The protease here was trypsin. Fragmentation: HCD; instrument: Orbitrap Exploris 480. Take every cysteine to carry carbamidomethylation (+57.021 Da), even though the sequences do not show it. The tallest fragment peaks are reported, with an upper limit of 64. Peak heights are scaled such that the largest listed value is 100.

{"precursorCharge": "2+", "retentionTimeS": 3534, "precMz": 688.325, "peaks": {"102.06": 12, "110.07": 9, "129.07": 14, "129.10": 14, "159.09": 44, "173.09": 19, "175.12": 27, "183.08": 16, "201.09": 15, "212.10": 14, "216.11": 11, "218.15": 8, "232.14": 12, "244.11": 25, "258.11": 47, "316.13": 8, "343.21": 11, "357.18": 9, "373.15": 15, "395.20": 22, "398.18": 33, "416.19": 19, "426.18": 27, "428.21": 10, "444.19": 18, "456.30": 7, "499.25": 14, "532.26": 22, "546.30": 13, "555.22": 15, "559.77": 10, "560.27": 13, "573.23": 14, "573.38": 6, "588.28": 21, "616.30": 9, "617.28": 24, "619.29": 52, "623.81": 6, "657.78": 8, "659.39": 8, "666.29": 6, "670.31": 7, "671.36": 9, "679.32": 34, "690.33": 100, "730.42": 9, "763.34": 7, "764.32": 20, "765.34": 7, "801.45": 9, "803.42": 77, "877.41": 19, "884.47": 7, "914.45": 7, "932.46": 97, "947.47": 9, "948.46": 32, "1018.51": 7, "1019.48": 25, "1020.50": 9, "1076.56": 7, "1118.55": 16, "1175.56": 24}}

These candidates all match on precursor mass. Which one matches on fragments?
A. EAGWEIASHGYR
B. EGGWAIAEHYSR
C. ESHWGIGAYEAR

Answer: A

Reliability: 99%
Ion assignments: a1 102.06, imm H 110.07, int. AG 129.07, imm W 159.09, a2 173.09, y1 175.12, b2-H2O 183.08, b2 201.09, int. GW-CO 216.11, int. GW 244.11, b3 258.11, y3 395.20, a4 416.19, b4-H2O 426.18, b4 444.19, y4 532.26, b5-H2O 555.22, y9 2+ 559.77, y9 2+ 13C 560.27, b5 573.23, y10 2+ 588.28, y5 619.29, y11 2+ 623.81, prec-H2O 2+ 679.32, y6 690.33, y7 803.42, y8 932.46, y9 1118.55, y10 1175.56